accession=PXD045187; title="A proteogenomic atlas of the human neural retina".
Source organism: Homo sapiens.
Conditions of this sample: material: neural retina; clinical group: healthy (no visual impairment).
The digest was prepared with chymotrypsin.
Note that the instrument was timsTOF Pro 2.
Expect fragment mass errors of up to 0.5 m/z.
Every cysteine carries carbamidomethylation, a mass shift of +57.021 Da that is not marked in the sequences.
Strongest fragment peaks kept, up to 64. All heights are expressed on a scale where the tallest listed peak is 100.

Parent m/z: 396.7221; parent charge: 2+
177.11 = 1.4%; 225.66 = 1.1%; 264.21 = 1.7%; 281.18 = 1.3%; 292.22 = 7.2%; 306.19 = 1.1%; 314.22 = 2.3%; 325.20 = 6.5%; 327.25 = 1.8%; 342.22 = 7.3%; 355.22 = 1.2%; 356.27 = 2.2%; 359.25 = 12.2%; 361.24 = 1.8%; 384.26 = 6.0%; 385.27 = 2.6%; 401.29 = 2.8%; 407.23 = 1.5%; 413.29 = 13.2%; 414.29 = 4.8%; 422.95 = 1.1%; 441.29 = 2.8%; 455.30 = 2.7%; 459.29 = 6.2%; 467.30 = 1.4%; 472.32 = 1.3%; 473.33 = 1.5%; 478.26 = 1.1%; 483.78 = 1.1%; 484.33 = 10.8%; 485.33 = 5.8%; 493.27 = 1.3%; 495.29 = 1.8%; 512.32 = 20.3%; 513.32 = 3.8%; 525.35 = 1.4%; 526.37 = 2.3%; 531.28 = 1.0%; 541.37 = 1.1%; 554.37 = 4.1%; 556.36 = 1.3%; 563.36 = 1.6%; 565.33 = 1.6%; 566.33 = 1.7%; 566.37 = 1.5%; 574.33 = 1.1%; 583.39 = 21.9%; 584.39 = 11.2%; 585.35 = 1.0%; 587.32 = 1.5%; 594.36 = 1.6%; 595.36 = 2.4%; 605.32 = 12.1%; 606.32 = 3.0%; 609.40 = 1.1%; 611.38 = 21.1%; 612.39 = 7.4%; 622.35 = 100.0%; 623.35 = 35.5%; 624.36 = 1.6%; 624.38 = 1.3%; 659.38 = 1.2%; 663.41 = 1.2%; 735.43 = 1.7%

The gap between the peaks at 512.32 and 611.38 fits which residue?
That is a gap of 99.06, so it matches valine (V) (residue mass 99.07).

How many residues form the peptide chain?
7 amino acid residues.

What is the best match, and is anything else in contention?
GLGRQVY
Confidence: 99%

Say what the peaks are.
a4 at 356.27 | b4 at 384.26 | a5 at 484.33 | b5 at 512.32 | b5 isotope at 513.32 | a6 at 583.39 | y5-17 at 605.32 | y5-17 isotope at 606.32 | b6 at 611.38 | b6 isotope at 612.39 | y5 at 622.35 | y5 isotope at 623.35

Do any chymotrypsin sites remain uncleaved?
Number missed: 1, directly after L2.

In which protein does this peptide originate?
Calponin-3 (CNN3, Q15417), residues 262 to 268.

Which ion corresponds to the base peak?
It is y5 at m/z 622.35: the last 5 residues (GRQVY), charge 1+.

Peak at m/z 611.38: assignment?
Ion b6 is the peak at m/z 611.38: the first 6 residues (GLGRQV), charge 1+.